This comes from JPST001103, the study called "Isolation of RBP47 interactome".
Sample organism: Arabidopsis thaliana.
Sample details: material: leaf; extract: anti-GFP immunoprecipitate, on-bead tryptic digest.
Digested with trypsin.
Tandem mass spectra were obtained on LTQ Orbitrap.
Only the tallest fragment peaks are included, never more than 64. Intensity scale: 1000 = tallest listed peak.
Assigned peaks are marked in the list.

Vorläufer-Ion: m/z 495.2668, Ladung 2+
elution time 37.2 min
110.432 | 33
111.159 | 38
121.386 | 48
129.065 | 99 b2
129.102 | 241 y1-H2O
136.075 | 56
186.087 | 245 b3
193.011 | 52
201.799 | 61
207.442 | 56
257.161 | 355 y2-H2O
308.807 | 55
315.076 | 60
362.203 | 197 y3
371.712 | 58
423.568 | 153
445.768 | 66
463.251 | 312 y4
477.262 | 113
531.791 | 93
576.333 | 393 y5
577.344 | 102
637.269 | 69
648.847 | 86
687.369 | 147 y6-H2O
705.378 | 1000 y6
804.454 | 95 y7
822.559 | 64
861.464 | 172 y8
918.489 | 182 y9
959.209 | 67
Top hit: AGGVELTSQK - 99%
Modifications: none
Chemical formula: C41H72N12O16
Intensity explained: 72%
Backbone bonds with an ion: 7 of 9
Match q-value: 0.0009